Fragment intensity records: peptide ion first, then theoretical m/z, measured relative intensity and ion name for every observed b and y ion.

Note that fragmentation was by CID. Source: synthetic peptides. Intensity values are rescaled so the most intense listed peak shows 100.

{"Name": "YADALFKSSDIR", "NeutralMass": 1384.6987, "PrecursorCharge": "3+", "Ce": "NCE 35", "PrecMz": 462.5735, "masses": [175.12,202.12,235.11,245.63,288.20,289.15,350.13,353.20,403.23,405.21,421.17,426.73,448.73,483.27,490.26,492.25,518.79,534.26,549.76,576.31,577.29,606.30,611.82,681.32,705.39,809.42,852.46,896.45,965.54,983.48,1098.51], "heights": [2,1,14,1,62,10,5,2,1,1,3,8,1,7,2,1,7,4,24,100,22,1,26,3,1,1,1,1,1,1,1], "ion": ["y1","y3^2+","b2","y4^2+","y2","y5^2+","b3","y6^2+","y3","b7^2+","b4","y7^2+","b8^2+","y8^2+","y4","b9^2+","y9^2+","b5","b10^2+","y10^2+","y5","b11^2+","y11^2+","b6","y6","b7","y7","b8","y8","b9","b10"]}

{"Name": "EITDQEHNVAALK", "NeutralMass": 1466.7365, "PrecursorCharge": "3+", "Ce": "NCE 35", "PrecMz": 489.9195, "masses": [147.11,166.12,201.64,243.13,251.17,260.20,308.19,331.23,376.72,402.27,441.25,459.21,484.21,501.34,505.27,533.74,562.79,569.26,587.27,604.78,613.31,615.38,669.85,752.44,967.41], "heights": [1,1,1,1,1,1,1,2,9,15,48,1,1,2,48,1,91,8,1,11,100,2,1,1,1], "ion": ["y1","y3^2+","y4^2+","b2","y5^2+","y2","y6^2+","y3","y7^2+","y4","y8^2+","b4","b8^2+","y5","y9^2+","b9^2+","y10^2+","b10^2+","b5","b11^2+","y11^2+","y6","y12^2+","y7","b8"]}

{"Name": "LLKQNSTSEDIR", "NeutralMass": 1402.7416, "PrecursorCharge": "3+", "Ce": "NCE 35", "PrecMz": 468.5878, "masses": [175.12,202.12,227.18,242.17,266.64,288.20,299.19,310.16,342.71,355.27,360.68,393.23,403.23,404.20,436.75,483.33,501.27,525.25,532.27,558.78,589.29,597.37,615.32,619.30,645.84,684.40,720.35,785.45,807.38,872.48,921.43,1049.49,1116.55], "heights": [2,1,13,1,1,60,1,9,11,1,7,19,9,3,5,2,4,2,16,75,100,3,1,65,24,5,18,4,1,1,1,1,1], "ion": ["y1","y3^2+","b2","b4^2+","y4^2+","y2","b5^2+","y5^2+","b6^2+","b3","y6^2+","b7^2+","y3","y7^2+","b8^2+","b4","b9^2+","y9^2+","y4","b10^2+","y10^2+","b5","b11^2+","y5","y11^2+","b6","y6","b7","y7","b8","y8","y9","b10"]}

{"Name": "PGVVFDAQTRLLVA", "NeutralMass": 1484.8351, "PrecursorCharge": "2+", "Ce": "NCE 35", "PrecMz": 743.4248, "masses": [254.15,302.21,353.22,415.29,493.79,500.29,536.28,567.32,571.39,592.82,615.31,649.37,666.39,672.44,686.35,694.90,698.90,800.50,814.41,871.54,915.46,986.56,1071.56,1133.63,1184.64,1232.70,1297.73,1331.77,1388.79,1396.79], "heights": [4,1,5,1,1,4,16,1,5,35,10,95,1,7,2,1,100,4,4,9,2,8,5,11,4,3,4,1,1,1], "ion": ["b3","y3","b4","y4","y9^2+","b5","b10^2+","y10^2+","y5","b11^2+","b6","b12^2+","y12^2+","y6","b7","y13^2+","b13^2+","y7","b8","y8","b9","y9","b10","y10","b11","y11","b12","y12","y13","b13"]}